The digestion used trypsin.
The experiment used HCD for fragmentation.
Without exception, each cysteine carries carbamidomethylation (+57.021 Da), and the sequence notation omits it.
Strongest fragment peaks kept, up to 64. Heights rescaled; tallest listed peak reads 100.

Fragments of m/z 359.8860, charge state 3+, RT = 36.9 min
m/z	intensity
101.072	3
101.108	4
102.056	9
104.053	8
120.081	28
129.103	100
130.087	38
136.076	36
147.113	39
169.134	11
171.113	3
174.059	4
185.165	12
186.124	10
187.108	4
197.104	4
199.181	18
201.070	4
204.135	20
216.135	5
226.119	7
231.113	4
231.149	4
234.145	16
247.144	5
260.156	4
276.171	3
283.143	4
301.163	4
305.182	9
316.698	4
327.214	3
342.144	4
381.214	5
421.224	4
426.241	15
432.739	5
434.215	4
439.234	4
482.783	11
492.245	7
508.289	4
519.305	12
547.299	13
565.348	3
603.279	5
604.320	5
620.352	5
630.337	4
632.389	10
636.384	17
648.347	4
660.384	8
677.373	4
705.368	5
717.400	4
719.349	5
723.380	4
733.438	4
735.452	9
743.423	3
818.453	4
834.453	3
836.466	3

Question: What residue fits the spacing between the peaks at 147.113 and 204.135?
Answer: For a gap of 57.022, the match is glycine (G), with residue mass 57.021.

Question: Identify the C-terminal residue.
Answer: That is lysine (K).

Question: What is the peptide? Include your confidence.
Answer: IIGRYGLTGK (high)

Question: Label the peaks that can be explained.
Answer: Imm-K = 101.108 | y1-H2O = 129.103 | y1-NH3 = 130.087 | Imm-Y = 136.076 | y1 = 147.113 | y2-H2O = 186.124 | y2-NH3 = 187.108 | a2 = 199.181 | y2 = 204.135 | y3 = 305.182 | internal-IGR = 327.214 | y8²⁺ = 426.241 | internal-GRYG = 434.215 | y9²⁺ = 482.783 | a6 = 632.389 | b6 = 660.384 | y8-NH3 = 834.453